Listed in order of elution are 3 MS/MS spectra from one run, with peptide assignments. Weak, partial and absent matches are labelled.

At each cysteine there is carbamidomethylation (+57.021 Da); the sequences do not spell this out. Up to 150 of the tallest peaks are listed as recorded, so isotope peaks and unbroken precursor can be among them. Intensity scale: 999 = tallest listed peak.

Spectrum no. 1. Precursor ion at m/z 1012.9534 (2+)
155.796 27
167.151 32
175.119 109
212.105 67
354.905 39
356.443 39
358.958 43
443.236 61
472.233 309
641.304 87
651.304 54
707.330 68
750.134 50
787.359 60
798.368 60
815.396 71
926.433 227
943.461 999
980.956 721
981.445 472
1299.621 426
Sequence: GTAM(+15.99)AYDQIDGAPEERER (tentative)
Measured neutral mass: 2023.892 Da
Peak identities: 175.12 is y1, 212.11 is b3-H2O, 443.24 is y3-NH3, 641.30 is y11-H2O++, 798.37 is y6-NH3, 815.40 is y6, 926.43 is y8-NH3, 943.46 is y8, 980.96 is prec-CH4SO++, 1299.62 is y11

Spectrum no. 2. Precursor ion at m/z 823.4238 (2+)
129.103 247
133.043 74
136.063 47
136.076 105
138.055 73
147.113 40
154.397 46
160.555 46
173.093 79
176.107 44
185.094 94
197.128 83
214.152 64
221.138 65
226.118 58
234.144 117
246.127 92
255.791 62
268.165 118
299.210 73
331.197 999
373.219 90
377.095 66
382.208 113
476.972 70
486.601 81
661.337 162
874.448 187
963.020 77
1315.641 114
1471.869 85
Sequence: ATLGGVCLNVGCIPSK (good)
Mass error: +0.2 ppm | Measured neutral mass: 1644.833 Da
Peak identities: 129.10 is y1-H2O, 133.04 is imm. C(cam), 147.11 is y1, 173.09 is b2, 185.09 is internal PS, 234.14 is y2, 268.17 is b3-H2O, 331.20 is y3, 382.21 is b5-H2O, 661.34 is y6, 874.45 is y8, 1315.64 is b13

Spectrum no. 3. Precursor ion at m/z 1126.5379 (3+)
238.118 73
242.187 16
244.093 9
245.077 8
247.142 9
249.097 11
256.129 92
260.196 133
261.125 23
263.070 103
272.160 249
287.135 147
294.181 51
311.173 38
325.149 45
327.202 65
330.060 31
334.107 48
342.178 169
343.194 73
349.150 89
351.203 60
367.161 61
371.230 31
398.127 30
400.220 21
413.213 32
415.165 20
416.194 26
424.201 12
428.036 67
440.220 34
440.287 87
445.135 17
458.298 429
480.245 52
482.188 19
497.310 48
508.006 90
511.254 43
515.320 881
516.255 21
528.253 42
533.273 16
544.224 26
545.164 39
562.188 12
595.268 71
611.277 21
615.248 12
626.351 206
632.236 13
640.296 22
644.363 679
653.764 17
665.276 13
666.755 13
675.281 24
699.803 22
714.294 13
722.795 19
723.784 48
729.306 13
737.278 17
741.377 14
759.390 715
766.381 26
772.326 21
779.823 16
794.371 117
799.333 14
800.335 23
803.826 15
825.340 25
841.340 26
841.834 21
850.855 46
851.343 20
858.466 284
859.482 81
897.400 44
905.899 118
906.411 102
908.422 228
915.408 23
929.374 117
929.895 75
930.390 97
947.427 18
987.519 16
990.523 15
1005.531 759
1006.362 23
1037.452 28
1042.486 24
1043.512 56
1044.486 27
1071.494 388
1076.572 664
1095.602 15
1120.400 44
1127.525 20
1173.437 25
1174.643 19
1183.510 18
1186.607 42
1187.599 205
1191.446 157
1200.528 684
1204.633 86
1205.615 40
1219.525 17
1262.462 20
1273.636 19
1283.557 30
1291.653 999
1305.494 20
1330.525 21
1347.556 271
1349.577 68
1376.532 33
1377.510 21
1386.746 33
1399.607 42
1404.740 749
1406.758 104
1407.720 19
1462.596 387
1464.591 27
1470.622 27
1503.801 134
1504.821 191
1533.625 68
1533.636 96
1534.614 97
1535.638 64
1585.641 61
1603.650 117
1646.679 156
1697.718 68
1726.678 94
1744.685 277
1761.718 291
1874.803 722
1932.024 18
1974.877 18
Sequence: SAIANAEHNYEM(+15.99)DANNLVISQAFVDEGPTLK (firm)
Mass error: +1.1 ppm | Measured neutral mass: 3376.592 Da
Peak identities: 238.12 is internal GPT-H2O, 242.19 is y2-H2O, 245.08 is internal DE, 256.13 is internal GPT, 260.20 is y2, 263.07 is internal M(+15.99)D, 272.16 is b3, 287.14 is internal SQA, 327.20 is internal NLV, 334.11 is internal M(+15.99)DA, 342.18 is internal NNL, 343.19 is b4, 400.22 is internal ISQA, 413.21 is internal ANNL, 440.22 is b5-NH3, 440.29 is y4-H2O, 458.30 is y4, 497.31 is y5-H2O, 511.25 is b6-NH3, 515.32 is y5, 626.35 is y6-H2O, 640.30 is b7-NH3, 644.36 is y6, 665.28 is b12-H2O++, 722.80 is b13-H2O++, 741.38 is y7-H2O, 759.39 is y7, 766.38 is a8, 794.37 is b8, 858.47 is y8, 908.42 is b9, 987.52 is y9-H2O, 1005.53 is y9, 1071.49 is b10, 1076.57 is y10, 1183.51 is b11-NH3, 1186.61 is y11-H2O, 1187.60 is y11-NH3, 1200.53 is b11, 1204.63 is y11, 1273.64 is y12-H2O, 1291.65 is y12, 1330.53 is b12-NH3, 1347.56 is b12, 1386.75 is y13-H2O, 1404.74 is y13, 1462.60 is b13, 1503.80 is y14, 1533.63 is b14, 1697.72 is b16-CH4SO, 1744.69 is b16-NH3, 1761.72 is b16, 1874.80 is b17

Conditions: Proteomics-type runs of Bacillus samples. The sample: organism: Bacillus sp. The peptides come from proteins digested with trypsin.